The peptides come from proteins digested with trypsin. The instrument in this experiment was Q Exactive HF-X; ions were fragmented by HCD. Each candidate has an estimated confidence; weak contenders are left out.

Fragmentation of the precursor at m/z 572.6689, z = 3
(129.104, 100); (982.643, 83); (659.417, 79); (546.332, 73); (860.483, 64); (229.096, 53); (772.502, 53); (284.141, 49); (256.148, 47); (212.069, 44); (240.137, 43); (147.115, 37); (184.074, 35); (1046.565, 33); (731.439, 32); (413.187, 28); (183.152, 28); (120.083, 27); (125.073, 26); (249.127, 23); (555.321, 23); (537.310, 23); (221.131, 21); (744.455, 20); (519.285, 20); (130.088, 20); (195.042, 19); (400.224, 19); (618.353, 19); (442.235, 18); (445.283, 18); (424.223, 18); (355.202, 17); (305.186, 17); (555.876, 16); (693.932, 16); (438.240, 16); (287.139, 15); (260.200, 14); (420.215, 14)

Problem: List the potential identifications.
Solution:
* NNTFEKPILLTNAIK, almost certain, 99%

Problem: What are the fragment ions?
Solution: Imm-F at 120.083, y1-H2O at 129.104, y1-NH3 at 130.088, y1 at 147.115, b2-NH3 at 212.069, int. TF-CO at 221.131, b2 at 229.096, int. TF at 249.127, y2 at 260.200, int. TNA at 287.139, int. EKP at 355.202, int. LTNA at 400.224, y4 at 445.283, y5 at 546.332, y10++ at 555.876, y6 at 659.417, y12++ at 693.932, y13++ at 744.455, y7 at 772.502, y9 at 982.643

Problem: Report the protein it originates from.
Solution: D-alanine--D-alanyl carrier protein ligase (dltA, A0AB35FYS0, Leuconostoc gelidum), residues 453 to 467 (shared; other genes: 1).